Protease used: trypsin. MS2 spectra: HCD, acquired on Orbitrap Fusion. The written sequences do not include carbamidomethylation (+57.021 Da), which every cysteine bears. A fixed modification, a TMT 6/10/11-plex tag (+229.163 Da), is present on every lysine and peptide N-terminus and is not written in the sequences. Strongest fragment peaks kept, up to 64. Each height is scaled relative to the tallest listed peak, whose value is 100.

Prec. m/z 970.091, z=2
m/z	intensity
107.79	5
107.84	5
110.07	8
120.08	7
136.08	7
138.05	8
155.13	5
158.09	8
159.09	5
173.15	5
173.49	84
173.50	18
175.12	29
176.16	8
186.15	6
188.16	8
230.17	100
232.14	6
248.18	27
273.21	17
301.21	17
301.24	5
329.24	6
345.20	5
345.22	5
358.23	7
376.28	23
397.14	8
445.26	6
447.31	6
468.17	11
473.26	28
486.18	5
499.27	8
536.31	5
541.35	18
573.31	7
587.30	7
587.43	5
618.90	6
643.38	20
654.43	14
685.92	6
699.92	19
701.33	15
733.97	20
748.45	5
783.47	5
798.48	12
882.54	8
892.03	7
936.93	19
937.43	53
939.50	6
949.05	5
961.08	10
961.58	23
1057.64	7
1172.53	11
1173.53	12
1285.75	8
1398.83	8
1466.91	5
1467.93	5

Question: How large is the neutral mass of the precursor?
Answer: It comes to 1938.167 Da, via (m/z − 1.00728) × 2.

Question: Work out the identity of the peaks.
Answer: intact tag = 230.17 | y1 = 175.12 | b3 = 473.26 | p-NH3^2+ = 961.58 | y11^2+ = 733.97 | b8^2+ = 643.38 | b9^2+ = 699.92 | y5 = 541.35 | b1 = 301.21 | a1 = 273.21 | y6 = 654.43 | p-H2O^2+ = 961.08 | y1-NH3 = 158.09 | b8 = 1285.75 | b9 = 1398.83 | y8 = 882.54 | b2 = 358.23 | b4 = 587.30 | b6 = 1057.64 | a3 = 445.26 | y2 = 232.14 | y7 = 783.47 | b10^2+ = 748.45 | y3 = 345.22

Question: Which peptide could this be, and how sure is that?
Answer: AGDNIKVEIPVLGR - high, 99%